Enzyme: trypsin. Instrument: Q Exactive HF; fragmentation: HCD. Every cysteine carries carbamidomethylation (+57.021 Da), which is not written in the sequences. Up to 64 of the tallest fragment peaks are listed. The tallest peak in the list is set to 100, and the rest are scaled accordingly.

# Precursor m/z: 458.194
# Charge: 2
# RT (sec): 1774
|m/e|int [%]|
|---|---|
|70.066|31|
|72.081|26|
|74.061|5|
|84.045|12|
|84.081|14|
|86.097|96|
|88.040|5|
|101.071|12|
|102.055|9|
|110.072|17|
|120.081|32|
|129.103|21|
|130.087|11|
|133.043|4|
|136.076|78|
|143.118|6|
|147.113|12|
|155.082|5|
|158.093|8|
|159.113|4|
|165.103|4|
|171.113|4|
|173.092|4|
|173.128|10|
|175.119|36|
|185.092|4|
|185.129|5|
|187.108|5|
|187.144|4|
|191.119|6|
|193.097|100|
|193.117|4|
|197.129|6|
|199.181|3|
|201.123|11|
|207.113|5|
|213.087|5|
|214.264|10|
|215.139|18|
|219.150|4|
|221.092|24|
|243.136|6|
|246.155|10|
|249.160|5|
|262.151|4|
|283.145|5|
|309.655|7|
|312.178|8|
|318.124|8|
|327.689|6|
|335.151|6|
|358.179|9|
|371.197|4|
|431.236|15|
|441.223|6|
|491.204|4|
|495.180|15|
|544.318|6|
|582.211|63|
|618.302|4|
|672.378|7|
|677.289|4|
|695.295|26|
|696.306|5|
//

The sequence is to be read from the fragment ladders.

For precursor m/z 458.194 and charge 2+: neutral mass 914.373 Da.

The y-ion series, read from the C-terminus, with a start of 19.018 (water plus a proton):
y1 175.119: +156.101 = R
y2 335.151: +160.032 = C(+57.02)
y3 495.180: +160.029 = C(+57.02)
y4 582.211: +87.031 = S
y5 695.295: +113.084 = L/I
Interval from the last y ion to the full peptide (MH+): 220.09 = a gap that could be G + Y

That gives <gap 220.09>LSCCR; these steps do not settle the rest. Read L as L or I.

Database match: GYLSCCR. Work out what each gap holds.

- GY: calculated 220.085, observed 220.09
The peptide's calculated mass is 914.374 Da.

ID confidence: very strong
Interpreted peaks:
- y1, 175.119
- y2, 335.151
- y3, 495.180
- y4, 582.211
- y5, 695.295
- b2, 221.092
- y1-NH3, 158.093
- y2-NH3, 318.124
- y5-H2O, 677.289
- a2, 193.097
- internal LS-CO, 173.128
- internal LS, 201.123
- imm(L/I), 86.097
- imm(C(cam)), 133.043
- imm(Y), 136.076